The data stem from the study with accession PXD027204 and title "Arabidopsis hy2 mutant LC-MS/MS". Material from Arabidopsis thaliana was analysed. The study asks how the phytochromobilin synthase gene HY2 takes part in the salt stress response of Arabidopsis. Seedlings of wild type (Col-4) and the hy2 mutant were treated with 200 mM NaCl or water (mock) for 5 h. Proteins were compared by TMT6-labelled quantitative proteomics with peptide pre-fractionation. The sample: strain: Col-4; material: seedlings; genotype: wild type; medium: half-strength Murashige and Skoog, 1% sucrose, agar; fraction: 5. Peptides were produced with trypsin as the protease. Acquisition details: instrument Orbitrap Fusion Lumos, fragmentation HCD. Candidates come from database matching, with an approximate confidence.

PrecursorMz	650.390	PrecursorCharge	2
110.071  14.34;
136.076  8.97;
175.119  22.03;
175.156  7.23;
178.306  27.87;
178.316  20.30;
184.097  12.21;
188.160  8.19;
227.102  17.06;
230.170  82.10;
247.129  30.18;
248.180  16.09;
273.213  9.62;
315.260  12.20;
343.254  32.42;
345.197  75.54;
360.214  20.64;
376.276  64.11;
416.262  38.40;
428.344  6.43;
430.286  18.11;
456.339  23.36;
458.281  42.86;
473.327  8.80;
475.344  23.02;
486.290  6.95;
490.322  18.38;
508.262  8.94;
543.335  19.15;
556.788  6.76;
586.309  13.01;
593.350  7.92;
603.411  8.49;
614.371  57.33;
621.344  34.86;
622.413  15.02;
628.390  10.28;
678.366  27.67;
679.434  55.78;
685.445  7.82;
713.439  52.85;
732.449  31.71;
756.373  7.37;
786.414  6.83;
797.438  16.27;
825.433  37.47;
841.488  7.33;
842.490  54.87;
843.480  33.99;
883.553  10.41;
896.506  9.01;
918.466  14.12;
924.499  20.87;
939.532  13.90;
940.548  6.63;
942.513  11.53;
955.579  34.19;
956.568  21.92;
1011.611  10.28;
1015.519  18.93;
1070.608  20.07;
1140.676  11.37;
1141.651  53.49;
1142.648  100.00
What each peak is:
y1+ +K[TMT6plex]: 376.276
y2+ +V: 475.344
y3+ +F: 622.413
y4+ +G: 679.434
y5+ +Y: 842.490
y6+ +L: 955.579
b1+ +[TMT6plex]-D: 345.197
b2+ +L: 458.281
b3+ +Y: 621.344
b4+ +G: 678.366
b5+ +F: 825.433
b6+ +V: 924.499
a2+: 430.286
a3+: 593.350
a5+: 797.438
a6+: 896.506
immonium Y: 136.076
cleaved tag: 230.170
Matches: {"[TMT6plex]-DLYGFVK[TMT6plex]": 0.99}
Mods: a TMT 6/10/11-plex tag on the N-terminus and a TMT 6/10/11-plex tag on K7
Calculated mass: 1298.7640 Da
Explained intensity: 41%
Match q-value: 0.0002
Observed mass: 1298.765 Da
Stretches of unproven order: none